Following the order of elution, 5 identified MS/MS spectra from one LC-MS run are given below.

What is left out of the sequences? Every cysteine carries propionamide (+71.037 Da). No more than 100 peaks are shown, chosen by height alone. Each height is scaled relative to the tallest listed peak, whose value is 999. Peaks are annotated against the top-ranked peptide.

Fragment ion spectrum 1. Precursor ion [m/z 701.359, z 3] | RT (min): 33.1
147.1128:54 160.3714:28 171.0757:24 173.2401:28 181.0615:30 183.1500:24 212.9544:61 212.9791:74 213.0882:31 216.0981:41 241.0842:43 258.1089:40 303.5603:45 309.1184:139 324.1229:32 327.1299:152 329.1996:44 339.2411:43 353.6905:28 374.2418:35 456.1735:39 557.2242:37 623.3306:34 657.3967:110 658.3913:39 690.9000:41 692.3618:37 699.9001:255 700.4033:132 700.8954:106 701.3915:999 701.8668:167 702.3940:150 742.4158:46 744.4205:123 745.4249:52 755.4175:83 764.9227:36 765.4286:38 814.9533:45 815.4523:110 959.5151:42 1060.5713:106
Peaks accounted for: 147.11 [y1] | 374.24 [y3] | 657.40 [y6] | 329.20 [y6 2+] | 744.42 [y7] | 959.52 [y9] | 1060.57 [y10] | 814.95 [y15 2+] | 690.90 [y13-H2O 2+] | 755.42 [y14-H2O 2+] | 327.13 [b3-H2O] | 456.17 [b4-H2O] | 557.22 [b5-H2O] | 216.10 [internal SQ] | 258.11 [internal QE] | 339.24 [internal PLK] | 745.42 [y7 13C]
Peptide call: ESQETEPLKTSQSPSVNIK
Confidence: fairly confident, 90%
Theoretical neutral mass: 2101.0539 Da; Source protein: Monocarboxylate transporter 2 (SLC16A7, Q2EF45); Order not shown by the fragments: E1-E4, T5-K9, S11-Q12, P14-V16, N17-I18

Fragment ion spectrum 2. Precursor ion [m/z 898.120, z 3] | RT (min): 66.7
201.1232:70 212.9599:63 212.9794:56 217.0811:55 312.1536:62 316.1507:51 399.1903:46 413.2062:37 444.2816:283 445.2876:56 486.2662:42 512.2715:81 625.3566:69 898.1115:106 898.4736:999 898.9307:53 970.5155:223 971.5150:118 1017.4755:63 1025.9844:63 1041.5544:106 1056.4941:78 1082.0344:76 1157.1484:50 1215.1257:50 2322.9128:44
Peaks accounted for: 444.28 [y4] | 970.52 [y9] | 1041.55 [y10] | 1082.03 [y19 2+] | 201.12 [b2] | 316.15 [b3] | 399.19 [b4-H2O] | 512.27 [b5-H2O] | 625.36 [b6-H2O] | 898.11 [parent 3+] | 217.08 [internal DT] | 445.29 [y4 13C] | 971.52 [y9 13C]
Peptide call: TVDTLLQQM(+15.99)FESEIAPEGKDPSLK
Confidence: fairly confident, 90%
Theoretical neutral mass: 2691.3313 Da; Source protein: Two pore channel 3 (TPC3, C4IXV8); Order not shown by the fragments: T1-V2, T4-L5, L6-I14, P16-D20, P21-K24

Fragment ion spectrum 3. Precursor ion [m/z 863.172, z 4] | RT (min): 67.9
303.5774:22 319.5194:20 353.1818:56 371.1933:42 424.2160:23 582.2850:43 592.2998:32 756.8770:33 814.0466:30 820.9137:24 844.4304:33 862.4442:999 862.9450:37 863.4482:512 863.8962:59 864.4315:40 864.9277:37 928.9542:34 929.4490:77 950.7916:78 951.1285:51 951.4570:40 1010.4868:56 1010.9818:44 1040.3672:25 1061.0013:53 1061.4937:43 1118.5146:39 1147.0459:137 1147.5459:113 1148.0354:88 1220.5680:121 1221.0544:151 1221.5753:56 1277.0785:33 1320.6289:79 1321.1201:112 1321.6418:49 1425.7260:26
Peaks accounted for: 592.30 [y11 2+] | 756.88 [y14 2+] | 820.91 [y15 2+] | 928.95 [y17 2+] | 1010.49 [y18 2+] | 1061.00 [y19 2+] | 1118.51 [y20 2+] | 1147.05 [y21 2+] | 1220.57 [y22 2+] | 814.05 [y22 3+] | 1320.63 [y24 2+] | 950.79 [y26 3+] | 371.19 [b3] | 844.43 [y8-NH3] | 353.18 [b3-H2O] | 424.22 [b4-H2O] | 582.29 [b6-H2O] | 951.13 [y26 3+ 13C] | 951.46 [y26 3+ 13C2] | 1010.98 [y18 2+ 13C] | 1061.49 [y19 2+ 13C] | 1147.55 [y21 2+ 13C] | 1321.12 [y24 2+ 13C]
Peptide call: ELQAGTPLSLFGDTYESQVMVHGQGSSEGLRR
Confidence: fairly confident, 90%
Theoretical neutral mass: 3448.6681 Da; Source protein: 3-hydroxyanthranilate 3,4-dioxygenase (HAAO, Q0VCA8); Order not shown by the fragments: E1-Q3, A4-T6, P7-L8, S9-L10, E16-S17, V19-V21, H22-R32

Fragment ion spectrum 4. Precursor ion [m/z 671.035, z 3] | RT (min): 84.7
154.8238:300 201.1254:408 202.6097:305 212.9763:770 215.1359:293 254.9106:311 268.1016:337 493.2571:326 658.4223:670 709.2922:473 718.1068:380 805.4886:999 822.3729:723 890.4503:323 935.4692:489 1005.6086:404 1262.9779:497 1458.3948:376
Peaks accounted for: 658.42 [y6] | 805.49 [y7] | 1005.61 [y9] | 709.29 [b6] | 822.37 [b7] | 935.47 [b8]
Peptide call: NHLDDNILASIFGSLLLR
Confidence: fairly confident, 90%
Theoretical neutral mass: 2010.0898 Da; Source protein: Type II inositol 1,4,5-trisphosphate 5-phosphatase (INPP5B, A0A3Q1LUU0); Order not shown by the fragments: N1-N6, S10-I11, G13-R18

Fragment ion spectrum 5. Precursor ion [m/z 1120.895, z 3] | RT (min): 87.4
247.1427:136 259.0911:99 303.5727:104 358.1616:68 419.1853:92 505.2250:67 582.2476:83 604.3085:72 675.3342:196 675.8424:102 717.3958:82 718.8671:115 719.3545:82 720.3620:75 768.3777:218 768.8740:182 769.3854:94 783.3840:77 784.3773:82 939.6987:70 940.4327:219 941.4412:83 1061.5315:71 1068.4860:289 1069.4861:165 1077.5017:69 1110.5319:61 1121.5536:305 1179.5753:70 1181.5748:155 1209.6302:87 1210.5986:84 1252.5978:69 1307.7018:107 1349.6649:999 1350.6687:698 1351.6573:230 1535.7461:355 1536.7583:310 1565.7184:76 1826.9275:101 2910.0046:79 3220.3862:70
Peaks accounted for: 419.19 [y3] | 582.25 [y4] | 940.43 [y8] | 1068.49 [y9] | 1181.57 [y10] | 1252.60 [y11] | 1349.66 [y12] | 675.33 [y12 2+] | 1535.75 [y13] | 768.38 [y13 2+] | 247.14 [b2] | 1061.53 [b9] | 1307.70 [b11] | 718.87 [b12 2+] | 783.38 [b13 2+] | 259.09 [internal EE] | 358.16 [internal IED] | 505.23 [internal FIED] | 768.87 [y13 2+ 13C] | 941.44 [y8 13C] | 1069.49 [y9 13C] | 1350.67 [y12 13C] | 1536.76 [y13 13C]
Peptide call: VFIEDISKEFVEEFIWPAIQSSALYEDR
Confidence: confident, 99%
Theoretical neutral mass: 3359.6602 Da; Order not shown by the fragments: V1-F2, I3-E9, F10-V11, F14-I15, S21-L24, E26-R28

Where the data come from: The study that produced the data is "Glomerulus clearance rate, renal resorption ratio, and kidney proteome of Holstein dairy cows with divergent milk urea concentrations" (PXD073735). The sample material stems from Bos taurus. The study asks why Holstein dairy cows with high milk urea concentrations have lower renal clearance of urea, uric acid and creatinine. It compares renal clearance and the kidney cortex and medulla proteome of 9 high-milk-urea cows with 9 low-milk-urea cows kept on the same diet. Conditions of this sample: strain: German Holstein; material: kidney cortex and medulla; medium: total mixed ration, 15% crude protein. The protease used was trypsin. The peptides were measured on Q Exactive HF.